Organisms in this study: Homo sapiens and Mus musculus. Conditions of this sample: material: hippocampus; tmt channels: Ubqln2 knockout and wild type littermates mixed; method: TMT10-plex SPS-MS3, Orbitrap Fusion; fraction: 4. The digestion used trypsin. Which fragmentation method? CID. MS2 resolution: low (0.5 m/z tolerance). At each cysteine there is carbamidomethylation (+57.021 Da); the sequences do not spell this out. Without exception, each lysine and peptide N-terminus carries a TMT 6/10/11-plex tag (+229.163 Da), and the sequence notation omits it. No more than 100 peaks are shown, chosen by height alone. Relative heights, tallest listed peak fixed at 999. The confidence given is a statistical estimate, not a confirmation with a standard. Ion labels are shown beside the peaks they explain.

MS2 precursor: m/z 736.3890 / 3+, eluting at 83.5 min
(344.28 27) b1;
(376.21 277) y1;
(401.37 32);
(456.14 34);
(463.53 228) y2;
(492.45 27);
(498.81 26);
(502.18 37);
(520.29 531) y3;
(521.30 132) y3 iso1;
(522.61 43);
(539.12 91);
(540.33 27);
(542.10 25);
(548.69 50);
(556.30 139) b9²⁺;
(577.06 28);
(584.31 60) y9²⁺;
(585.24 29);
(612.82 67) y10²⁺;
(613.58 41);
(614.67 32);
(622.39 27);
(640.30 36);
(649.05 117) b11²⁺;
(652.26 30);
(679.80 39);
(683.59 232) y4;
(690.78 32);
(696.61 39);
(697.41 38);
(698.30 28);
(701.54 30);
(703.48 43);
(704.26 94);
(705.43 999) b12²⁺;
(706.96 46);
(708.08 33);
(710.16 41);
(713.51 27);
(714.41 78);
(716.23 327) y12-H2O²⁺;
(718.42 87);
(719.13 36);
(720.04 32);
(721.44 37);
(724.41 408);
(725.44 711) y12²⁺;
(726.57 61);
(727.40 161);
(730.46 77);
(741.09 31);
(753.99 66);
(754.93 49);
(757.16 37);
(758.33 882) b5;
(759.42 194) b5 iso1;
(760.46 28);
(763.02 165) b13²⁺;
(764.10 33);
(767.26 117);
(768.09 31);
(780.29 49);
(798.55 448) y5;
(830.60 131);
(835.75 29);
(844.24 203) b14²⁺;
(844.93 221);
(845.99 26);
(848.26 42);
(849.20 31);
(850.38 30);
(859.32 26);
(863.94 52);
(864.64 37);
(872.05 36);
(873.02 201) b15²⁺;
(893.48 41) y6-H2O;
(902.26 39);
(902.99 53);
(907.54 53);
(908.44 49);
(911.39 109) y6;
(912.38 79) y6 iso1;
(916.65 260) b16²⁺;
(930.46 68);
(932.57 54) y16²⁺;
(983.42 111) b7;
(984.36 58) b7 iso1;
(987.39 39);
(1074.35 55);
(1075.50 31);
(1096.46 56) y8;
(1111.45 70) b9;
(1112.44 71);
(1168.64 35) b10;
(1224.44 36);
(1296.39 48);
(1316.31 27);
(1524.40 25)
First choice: NGPPYPQGAGQLDYGSK
P(correct): 99%
Modified residues: only the fixed ones | Formula: C93[13C]8H153N23[15N]2O30 | Theoretical neutral mass: 2206.1424 Da | Explained intensity: 64% | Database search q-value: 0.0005 | Order taken from the database: G2-Y5, P6-Q7